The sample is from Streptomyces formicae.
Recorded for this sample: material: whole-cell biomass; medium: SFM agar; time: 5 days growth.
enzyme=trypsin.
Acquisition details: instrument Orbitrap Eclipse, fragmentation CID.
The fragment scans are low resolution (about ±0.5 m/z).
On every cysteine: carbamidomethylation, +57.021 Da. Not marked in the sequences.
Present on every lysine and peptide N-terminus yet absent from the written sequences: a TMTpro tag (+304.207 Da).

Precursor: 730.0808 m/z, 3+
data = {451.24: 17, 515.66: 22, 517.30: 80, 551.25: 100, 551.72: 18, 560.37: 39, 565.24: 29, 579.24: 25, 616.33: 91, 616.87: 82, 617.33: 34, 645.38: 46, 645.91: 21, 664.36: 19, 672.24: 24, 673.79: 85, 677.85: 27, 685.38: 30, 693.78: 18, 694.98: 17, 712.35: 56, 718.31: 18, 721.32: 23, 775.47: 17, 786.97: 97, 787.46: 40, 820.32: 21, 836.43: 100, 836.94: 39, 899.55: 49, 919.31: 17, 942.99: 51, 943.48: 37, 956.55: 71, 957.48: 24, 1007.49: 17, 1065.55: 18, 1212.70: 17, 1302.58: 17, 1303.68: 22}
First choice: TAQAVDGTALGGLLVNVER
Confidence: 0.90
Mods: only the fixed ones
Chemical formula: C88[13C]7H163N25[15N]2O31
Precursor mass error: +1.0 ppm
Share of listed intensity explained: 62%
Cleavages seen: 9 of 18
From protein: Potassium efflux system kefA / Small-conductance mechanosensitive channel (KY5_2792, A0A291Q7P1)
Location: 80-98
Organism: Streptomyces formicae
Precursor neutral mass: 2187.221 Da
Residues the ladder does not order: T1-V5, D6-A9, N16-V17
Peak identities: y4 at 517.30, b9-H2O++ at 551.25, b9++ at 560.37, y5 at 616.33, b10++ at 616.87, b11++ at 645.38, b12++ at 673.79, b13-H2O++ at 721.32, b5 at 775.47, b14++ at 786.97, b15++ at 836.43, y8 at 899.55, b17++ at 942.99, y9 at 956.55, y9 13C at 957.48, b18++ at 1007.49